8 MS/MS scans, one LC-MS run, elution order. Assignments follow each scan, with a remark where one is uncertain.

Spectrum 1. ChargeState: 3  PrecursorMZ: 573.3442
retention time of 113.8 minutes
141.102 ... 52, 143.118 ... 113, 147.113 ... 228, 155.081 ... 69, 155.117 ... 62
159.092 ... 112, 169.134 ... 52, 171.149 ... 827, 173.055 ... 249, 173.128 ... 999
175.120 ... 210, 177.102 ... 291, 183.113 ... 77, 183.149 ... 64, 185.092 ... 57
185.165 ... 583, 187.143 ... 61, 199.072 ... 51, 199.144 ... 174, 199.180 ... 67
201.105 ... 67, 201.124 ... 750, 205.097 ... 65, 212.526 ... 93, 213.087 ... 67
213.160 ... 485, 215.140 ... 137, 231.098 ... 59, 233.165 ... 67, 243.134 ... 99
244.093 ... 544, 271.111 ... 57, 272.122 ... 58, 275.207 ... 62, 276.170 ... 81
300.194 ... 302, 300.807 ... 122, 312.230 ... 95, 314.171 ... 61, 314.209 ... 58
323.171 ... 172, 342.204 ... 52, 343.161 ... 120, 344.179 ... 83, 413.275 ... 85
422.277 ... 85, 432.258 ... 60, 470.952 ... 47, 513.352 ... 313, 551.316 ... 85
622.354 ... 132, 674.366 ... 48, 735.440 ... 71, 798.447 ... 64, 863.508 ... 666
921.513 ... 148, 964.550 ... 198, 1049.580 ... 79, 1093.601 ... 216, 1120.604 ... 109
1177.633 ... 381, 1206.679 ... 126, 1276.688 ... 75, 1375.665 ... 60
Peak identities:
| m/z | ion |
|---|---|
| 175.120 | y1 +R |
| 513.352 | y4 +PIK |
| 863.508 | y8 |
| 432.258 | y8++ |
| 964.550 | y9 +T |
| 1093.601 | y10 +E |
| 1206.679 | y11 +I |
| 201.124 | b2 +TV |
| 300.194 | b3 +V |
| 413.275 | b4 +I |
| 1049.580 | b10 |
| 183.113 | b2-H2O |
| 173.128 | a2 |
| 312.230 | int VVI |
| 342.204 | int VIE |
| 344.179 | int IET |
Matches: {"TVVIVIETPD[-18.0106]GVPIKR": 0.85, "anything else": 0.15}
Mass error: -1.8 ppm | Protein match: Complement C3 (C3, P01026) | Protein's organism: Rattus norvegicus

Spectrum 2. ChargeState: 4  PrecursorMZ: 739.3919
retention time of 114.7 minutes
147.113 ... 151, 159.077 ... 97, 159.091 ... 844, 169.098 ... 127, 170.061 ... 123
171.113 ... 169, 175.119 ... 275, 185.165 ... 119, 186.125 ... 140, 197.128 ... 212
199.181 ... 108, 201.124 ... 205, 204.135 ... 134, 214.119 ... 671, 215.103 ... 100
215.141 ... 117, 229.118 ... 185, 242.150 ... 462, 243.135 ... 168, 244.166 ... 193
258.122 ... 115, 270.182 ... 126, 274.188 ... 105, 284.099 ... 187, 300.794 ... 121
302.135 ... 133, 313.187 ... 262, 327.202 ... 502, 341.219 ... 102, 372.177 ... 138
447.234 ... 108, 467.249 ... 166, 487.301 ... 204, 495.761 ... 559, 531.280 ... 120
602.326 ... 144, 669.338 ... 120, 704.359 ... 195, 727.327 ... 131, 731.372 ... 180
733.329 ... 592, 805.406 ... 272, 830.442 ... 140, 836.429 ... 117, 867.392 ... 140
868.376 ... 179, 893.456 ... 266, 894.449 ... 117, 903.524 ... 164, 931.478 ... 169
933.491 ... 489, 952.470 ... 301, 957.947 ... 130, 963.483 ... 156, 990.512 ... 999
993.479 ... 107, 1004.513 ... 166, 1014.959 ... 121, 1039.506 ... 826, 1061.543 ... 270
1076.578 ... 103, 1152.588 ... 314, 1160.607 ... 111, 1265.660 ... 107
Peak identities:
| m/z | ion |
|---|---|
| 175.119 | y1 +R |
| 274.188 | y2 +V |
| 893.456 | y7 |
| 447.234 | y7++ |
| 990.512 | y8 +P |
| 495.761 | y8++ |
| 1061.543 | y9 +A |
| 531.280 | y9++ |
| 1160.607 | y10 +V |
| 242.150 | b3 +AAV |
| 313.187 | b4 +A |
| 894.449 | b25+++ |
| 1076.578 | b11-H2O |
| 372.177 | int IEE |
| 159.091 | imm W |
Matches: {"AAVAWEAGKPLSIEEIEVAPPQAH[+57.0215]EVR": 0.35, "anything else": 0.65}

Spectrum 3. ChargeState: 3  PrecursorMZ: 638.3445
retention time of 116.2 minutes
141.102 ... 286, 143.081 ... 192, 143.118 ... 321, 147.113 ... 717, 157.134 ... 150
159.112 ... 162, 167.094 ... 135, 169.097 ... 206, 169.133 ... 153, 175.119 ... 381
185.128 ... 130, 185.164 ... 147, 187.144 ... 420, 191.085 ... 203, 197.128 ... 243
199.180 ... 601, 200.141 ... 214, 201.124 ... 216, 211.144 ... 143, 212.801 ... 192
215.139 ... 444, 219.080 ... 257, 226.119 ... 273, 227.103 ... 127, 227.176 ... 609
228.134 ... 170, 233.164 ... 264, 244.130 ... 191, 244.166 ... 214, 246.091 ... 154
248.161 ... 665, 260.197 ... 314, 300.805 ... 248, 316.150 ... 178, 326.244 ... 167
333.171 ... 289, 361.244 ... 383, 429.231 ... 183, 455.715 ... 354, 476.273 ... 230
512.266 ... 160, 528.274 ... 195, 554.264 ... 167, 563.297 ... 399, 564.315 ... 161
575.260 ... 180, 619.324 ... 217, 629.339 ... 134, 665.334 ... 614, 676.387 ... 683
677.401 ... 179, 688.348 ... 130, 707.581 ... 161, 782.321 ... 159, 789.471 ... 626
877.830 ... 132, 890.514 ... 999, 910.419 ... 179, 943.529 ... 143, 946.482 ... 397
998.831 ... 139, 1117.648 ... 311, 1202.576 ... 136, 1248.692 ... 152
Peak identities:
| m/z | ion |
|---|---|
| 147.113 | y1 +K |
| 248.161 | y2 +T |
| 361.244 | y3 +L |
| 476.273 | y4 +D |
| 563.297 | y5 +S |
| 676.387 | y6 +L |
| 789.471 | y7 +L |
| 890.514 | y8 +T |
| 1117.648 | y10 +NI |
| 1248.692 | y11 +M |
| 244.130 | b2 +KN[+0.9840] |
| 528.274 | b6 |
| 665.334 | b7 +H |
| 333.171 | b7++ |
| 910.419 | b9 +MN |
| 455.715 | b9++ |
| 619.324 | b12++ +ITL |
| 226.119 | b2-H2O |
| 227.103 | b2-NH3 |
| 554.264 | b11-NH3++ |
| 187.144 | int IT-CO |
| 197.128 | int IT-H2O |
| 199.180 | int LL-CO |
| 200.141 | int NI-CO |
| 201.124 | int LS |
| 215.139 | int IT |
| 227.176 | int LL |
| 228.134 | int NI |
| 246.091 | int MN |
| 316.150 | int LSD |
| 429.231 | int LLSD |
Matches: {"KN[+0.9840]GGLGHMNITLLSDLTK": 0.95}
Mass error: +1.5 ppm | Protein match: Thioredoxin-dependent peroxide reductase, mitochondrial (Prdx3, Q9Z0V6) | Protein's organism: Rattus norvegicus

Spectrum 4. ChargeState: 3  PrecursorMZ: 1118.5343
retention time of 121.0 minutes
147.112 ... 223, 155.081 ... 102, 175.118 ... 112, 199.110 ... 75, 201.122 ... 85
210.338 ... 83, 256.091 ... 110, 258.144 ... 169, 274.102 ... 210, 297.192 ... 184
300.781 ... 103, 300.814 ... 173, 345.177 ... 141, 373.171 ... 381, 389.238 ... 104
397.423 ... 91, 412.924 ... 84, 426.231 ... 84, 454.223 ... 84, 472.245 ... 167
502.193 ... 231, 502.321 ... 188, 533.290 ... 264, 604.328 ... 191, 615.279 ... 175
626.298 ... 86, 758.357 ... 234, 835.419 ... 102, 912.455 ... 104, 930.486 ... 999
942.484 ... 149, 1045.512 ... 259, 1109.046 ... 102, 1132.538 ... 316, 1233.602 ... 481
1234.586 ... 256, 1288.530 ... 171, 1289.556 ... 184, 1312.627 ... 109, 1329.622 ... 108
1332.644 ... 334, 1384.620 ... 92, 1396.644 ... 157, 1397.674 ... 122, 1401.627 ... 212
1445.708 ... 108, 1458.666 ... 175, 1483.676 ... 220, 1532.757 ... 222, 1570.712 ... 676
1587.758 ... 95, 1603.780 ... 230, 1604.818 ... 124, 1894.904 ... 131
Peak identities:
| m/z | ion |
|---|---|
| 147.112 | y1 +K |
| 533.290 | y5 |
| 604.328 | y6 +A |
| 930.486 | y9 +PTQ |
| 1045.512 | y10 +D |
| 1132.538 | y11 +S |
| 1233.602 | y12 +T |
| 1396.644 | y13 +Y |
| 1483.676 | y14 +S |
| 1570.712 | y15 +S |
| 1894.904 | y19 |
| 1397.674 | y27++ |
| 274.102 | b3 +DTG |
| 373.171 | b4 +V |
| 472.245 | b5 +V |
| 758.357 | b8 +SQA |
| 942.484 | b10 +LA |
| 1329.622 | b13 +C[+57.0215]QV |
| 1458.666 | b14 +E |
| 258.144 | y5-H2O++ |
| 256.091 | b3-H2O |
| 454.223 | b5-H2O |
| 1312.627 | b13-NH3 |
| 345.177 | a4 |
| 155.081 | int GP |
| 201.122 | int IS |
Matches: {"DTGVVSQALAC[+57.0215]QVEGPGISSYTSDPTQAGESLK as its M+1 isotope": 0.98}
Protein match: Ectonucleoside triphosphate diphosphohydrolase 8 (Entpd8, Q5DRK1) | Protein's organism: Rattus norvegicus

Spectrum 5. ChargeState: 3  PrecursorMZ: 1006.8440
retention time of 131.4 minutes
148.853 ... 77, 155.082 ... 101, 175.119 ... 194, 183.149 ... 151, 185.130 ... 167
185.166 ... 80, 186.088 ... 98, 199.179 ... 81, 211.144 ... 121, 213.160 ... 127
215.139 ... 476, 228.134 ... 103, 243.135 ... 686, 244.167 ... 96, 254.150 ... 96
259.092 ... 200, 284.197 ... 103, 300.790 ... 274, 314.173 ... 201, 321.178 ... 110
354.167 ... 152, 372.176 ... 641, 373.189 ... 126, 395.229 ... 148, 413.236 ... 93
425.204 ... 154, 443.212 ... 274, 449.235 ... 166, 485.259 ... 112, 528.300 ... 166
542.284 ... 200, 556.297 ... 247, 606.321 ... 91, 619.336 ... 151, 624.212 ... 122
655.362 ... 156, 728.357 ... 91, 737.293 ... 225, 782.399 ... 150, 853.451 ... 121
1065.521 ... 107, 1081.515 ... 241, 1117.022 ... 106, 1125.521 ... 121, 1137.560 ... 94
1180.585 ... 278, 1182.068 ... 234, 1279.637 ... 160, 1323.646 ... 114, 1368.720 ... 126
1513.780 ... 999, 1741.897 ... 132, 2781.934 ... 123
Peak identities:
| m/z | ion |
|---|---|
| 321.178 | y3 +SSK |
| 449.235 | y4 +Q |
| 619.336 | y6 +GL |
| 782.399 | y7 +Y |
| 853.451 | y8 +A |
| 1081.515 | y10 +NN |
| 1180.585 | y11 +V |
| 1513.780 | y14 +PHV |
| 1741.897 | y16 +DI |
| 1125.521 | y20++ |
| 1182.068 | y21++ +I |
| 1323.646 | y24++ +LAV |
| 243.135 | b2 +LE |
| 372.176 | b3 +E |
| 485.259 | b4 +L |
| 556.297 | b5 +A |
| 655.362 | b6 +V |
| 1117.022 | y20-NH3++ |
| 354.167 | b3-H2O |
| 215.139 | a2 |
| 528.300 | a5 |
| 183.149 | int IP-CO |
| 185.130 | int LA |
| 185.166 | int VI-CO |
| 186.088 | int AN |
| 211.144 | int IP |
| 213.160 | int VI |
| 259.092 | int EE |
| 284.197 | int LAV |
| 314.173 | int ELA |
| 373.189 | int VIC[+57.0215] |
| 413.236 | int ELAV |
| 443.212 | int EELA |
Matches: {"LEELAVIC[+57.0215]ANYDIPHVVNNAYGLQSSK as its M+1 isotope": 0.99}
Protein match: O-phosphoseryl-tRNA(Sec) selenium transferase (Sepsecs, A6IJH3) | Protein's organism: Rattus norvegicus

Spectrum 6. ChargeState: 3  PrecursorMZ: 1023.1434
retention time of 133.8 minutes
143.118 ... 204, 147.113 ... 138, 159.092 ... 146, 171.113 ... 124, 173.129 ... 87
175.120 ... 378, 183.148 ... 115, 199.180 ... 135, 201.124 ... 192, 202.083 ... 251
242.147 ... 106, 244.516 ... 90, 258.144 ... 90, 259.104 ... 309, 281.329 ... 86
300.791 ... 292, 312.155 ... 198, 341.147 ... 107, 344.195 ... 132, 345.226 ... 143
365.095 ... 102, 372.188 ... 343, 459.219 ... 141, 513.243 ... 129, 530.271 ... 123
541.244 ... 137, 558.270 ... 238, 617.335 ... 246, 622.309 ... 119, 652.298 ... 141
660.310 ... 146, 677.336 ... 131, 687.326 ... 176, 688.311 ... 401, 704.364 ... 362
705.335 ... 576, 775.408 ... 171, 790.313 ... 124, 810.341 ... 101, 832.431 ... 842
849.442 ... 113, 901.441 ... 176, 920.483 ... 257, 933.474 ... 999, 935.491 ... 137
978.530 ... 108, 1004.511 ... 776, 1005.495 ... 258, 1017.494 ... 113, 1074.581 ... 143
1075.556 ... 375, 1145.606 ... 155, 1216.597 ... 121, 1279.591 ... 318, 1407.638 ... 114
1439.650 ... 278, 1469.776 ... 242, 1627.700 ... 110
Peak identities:
| m/z | ion |
|---|---|
| 175.120 | y1 +R |
| 345.226 | y3 +AV |
| 617.335 | y6 +GTN |
| 704.364 | y7 +S |
| 775.408 | y8 +A |
| 832.431 | y9 +G |
| 933.474 | y10 +T |
| 1004.511 | y11 +A |
| 1075.556 | y12 +A |
| 1279.591 | y14 +GM[+15.9949] |
| 1439.650 | y15 +C[+57.0215] |
| 202.083 | b2 +NS |
| 259.104 | b3 +G |
| 372.188 | b4 +L |
| 558.270 | b5 +W |
| 705.335 | b6 +F |
| 901.441 | b8 +PV |
| 541.244 | b5-NH3 |
| 687.326 | b6-H2O |
| 688.311 | b6-NH3 |
| 344.195 | a4 |
| 530.271 | a5 |
| 677.336 | a6 |
| 143.118 | int GL-CO |
| 171.113 | int GL |
| 173.129 | int SL-CO |
| 201.124 | int SL |
| 258.144 | int SGL |
| 312.155 | int PVD |
| 341.147 | int DPGA |
| 365.095 | int C[+57.0215]GM[+15.9949] |
| 159.092 | imm W |
Matches: {"NSGLWFPVDPGADASLC[+57.0215]GM[+15.9949]AATGASGTNAVR as its M+1 isotope": 0.98}
Protein match: D-lactate dehydrogenase (cytochrome) (Ldhd, Q7TPJ4) | Protein's organism: Rattus norvegicus

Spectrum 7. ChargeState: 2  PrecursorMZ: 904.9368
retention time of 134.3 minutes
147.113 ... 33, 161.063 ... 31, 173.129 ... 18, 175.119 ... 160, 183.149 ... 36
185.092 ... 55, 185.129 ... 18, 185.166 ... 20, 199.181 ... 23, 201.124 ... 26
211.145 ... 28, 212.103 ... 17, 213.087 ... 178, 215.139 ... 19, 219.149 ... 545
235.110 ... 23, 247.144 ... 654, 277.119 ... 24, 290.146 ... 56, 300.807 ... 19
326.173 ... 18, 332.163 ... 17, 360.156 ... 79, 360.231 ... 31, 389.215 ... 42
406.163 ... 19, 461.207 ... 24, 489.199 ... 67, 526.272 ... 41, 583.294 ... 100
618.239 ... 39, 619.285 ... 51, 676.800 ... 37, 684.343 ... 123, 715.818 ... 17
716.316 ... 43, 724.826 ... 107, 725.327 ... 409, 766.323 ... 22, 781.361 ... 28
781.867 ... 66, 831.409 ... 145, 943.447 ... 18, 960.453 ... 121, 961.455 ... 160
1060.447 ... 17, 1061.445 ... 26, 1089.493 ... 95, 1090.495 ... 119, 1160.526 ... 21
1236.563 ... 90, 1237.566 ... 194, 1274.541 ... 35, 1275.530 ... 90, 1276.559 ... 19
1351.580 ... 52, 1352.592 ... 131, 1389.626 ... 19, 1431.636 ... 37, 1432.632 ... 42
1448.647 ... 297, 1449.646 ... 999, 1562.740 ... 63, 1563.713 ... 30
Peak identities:
| m/z | ion |
|---|---|
| 175.119 | y1 +R |
| 290.146 | y2 +D |
| 389.215 | y3 +V |
| 526.272 | y4 +H |
| 583.294 | y5 +G |
| 684.343 | y6 +T |
| 831.409 | y7 +F |
| 960.453 | y8 +E |
| 1089.493 | y9 +E |
| 1236.563 | y10 +F |
| 1351.580 | y11 +D |
| 1448.647 | y12 +P |
| 724.826 | y12++ |
| 781.361 | y13++ +I |
| 247.144 | b2 +FV |
| 360.231 | b3 +I |
| 715.818 | y12-H2O++ |
| 716.316 | y12-NH3++ |
| 219.149 | a2 |
| 183.149 | int IP-CO |
| 185.092 | int PD-CO |
| 211.145 | int IP |
| 213.087 | int PD |
| 277.119 | int FE |
| 326.173 | int IPD |
| 360.156 | int PDF |
| 406.163 | int FEE |
| 489.199 | int PDFE |
| 618.239 | int PDFEE |
| 725.327 | y12++ M+1 |
| 781.867 | y13++ M+1 |
| 961.455 | y8 M+1 |
| 1090.495 | y9 M+1 |
| 1237.566 | y10 M+1 |
| 1352.592 | y11 M+1 |
| 1449.646 | y12 M+1 |
Matches: {"FVIPDFEEFTGHVDR as its M+1 isotope": 0.99}

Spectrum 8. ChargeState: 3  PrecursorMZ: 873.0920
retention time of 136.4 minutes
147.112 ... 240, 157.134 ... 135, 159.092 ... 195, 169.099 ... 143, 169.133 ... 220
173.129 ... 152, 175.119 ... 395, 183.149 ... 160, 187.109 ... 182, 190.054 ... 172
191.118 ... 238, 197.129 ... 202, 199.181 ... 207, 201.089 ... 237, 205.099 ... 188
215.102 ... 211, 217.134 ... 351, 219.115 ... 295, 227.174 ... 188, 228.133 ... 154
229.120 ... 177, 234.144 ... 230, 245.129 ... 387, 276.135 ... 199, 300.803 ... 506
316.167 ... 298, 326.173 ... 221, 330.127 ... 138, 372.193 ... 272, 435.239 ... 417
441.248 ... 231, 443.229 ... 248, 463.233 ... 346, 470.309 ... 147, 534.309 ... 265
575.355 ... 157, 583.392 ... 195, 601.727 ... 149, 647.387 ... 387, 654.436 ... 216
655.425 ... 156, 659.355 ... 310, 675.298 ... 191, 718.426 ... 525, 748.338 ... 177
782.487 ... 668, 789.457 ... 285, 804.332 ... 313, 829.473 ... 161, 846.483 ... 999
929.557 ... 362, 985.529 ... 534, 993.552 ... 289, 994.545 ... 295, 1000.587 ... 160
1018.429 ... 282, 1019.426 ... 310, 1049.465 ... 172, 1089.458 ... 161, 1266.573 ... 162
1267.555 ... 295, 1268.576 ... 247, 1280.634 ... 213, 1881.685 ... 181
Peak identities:
| m/z | ion |
|---|---|
| 175.119 | y1 +R |
| 435.239 | y3 +M[+15.9949]L |
| 534.309 | y4 +V |
| 647.387 | y5 +L |
| 718.426 | y6 +A |
| 789.457 | y7 +A |
| 846.483 | y8 +G |
| 993.552 | y9 +F |
| 219.115 | b2 +AF |
| 316.167 | b3 +P |
| 463.233 | b4 +F |
| 659.355 | b6 +PV |
| 1267.555 | b11 |
| 470.309 | y4-CH4SO |
| 583.392 | y5-CH4SO |
| 782.487 | y8-CH4SO |
| 829.473 | y8-NH3 |
| 929.557 | y9-CH4SO |
| 191.118 | a2 |
| 276.135 | int AFG |
| 330.127 | int DVD |
| 441.248 | int PFPV |
Matches: {"AFPFPVC[+57.0215]FGQ[+0.9840]DVDAAFGAALVM[+15.9949]LR as its M+1 isotope": 0.75, "AFPFPVC[+57.0215]FGQDVDAAFGAALVM[+15.9949]LR as its M+2 isotope": 0.15}
Protein match: Sedoheptulokinase (Shpk, A6HGI8) | Protein's organism: Rattus norvegicus

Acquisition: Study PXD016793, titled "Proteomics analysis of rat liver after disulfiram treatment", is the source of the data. The sample comes from Rattus norvegicus. Conditions of this sample: strain: Sprague-Dawley; material: liver; treatment: none (standard diet alone); dose: 0 mg/kg body weight; medium: standard diet; time: 12 weeks. Enzyme: trypsin. Precursors were fragmented using HCD; instrument: Q Exactive.